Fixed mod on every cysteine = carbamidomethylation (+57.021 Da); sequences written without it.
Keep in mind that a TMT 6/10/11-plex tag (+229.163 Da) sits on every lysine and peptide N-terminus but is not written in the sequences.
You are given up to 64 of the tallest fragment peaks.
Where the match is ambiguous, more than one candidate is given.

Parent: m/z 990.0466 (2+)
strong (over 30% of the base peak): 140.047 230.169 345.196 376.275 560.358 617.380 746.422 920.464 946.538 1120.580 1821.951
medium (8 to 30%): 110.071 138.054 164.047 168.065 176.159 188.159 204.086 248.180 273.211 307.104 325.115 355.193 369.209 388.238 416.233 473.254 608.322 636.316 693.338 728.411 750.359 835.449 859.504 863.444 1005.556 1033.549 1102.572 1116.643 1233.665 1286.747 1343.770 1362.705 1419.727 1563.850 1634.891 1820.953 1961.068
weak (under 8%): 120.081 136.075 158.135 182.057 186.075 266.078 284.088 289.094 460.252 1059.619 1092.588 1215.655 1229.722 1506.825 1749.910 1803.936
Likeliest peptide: DAGYGGLGLSIEGPSK
Conf.: 99%
Mods: only the fixed ones
Molecular formula: C82[13C]8H145N19[15N]2O28
Error: +0.5 ppm
Share of listed intensity explained: 72%
Precursor neutral mass: 1978.079 Da
Order not shown by the fragments: P14-S15
Annotation:
- y1, 376.275
- y3, 560.358
- y4, 617.380
- y5, 746.422
- y6, 859.504
- y7, 946.538
- y8, 1059.619
- y9, 1116.643
- y10, 1229.722
- y11, 1286.747
- y12, 1343.770
- y13, 1506.825
- y14, 1563.850
- y15, 1634.891
- b1, 345.196
- b2, 416.233
- b3, 473.254
- b4, 636.316
- b5, 693.338
- b6, 750.359
- b7, 863.444
- b8, 920.464
- b9, 1033.549
- b10, 1120.580
- b11, 1233.665
- b12, 1362.705
- b13, 1419.727
- y5-H2O, 728.411
- b10-H2O, 1102.572
- b11-H2O, 1215.655
- a2, 388.238
- a4, 608.322
- a7, 835.449
- a9, 1005.556
- a10, 1092.588
- imm. Y, 136.075
- intact tag, 230.169

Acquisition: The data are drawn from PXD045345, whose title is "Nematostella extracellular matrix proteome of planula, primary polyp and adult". Sample from Nematostella vectensis. Experimental condition: material: decellularized mesoglea (extracellular matrix). The peptides result from digestion with trypsin. Measurements were performed with Q Exactive as the instrument.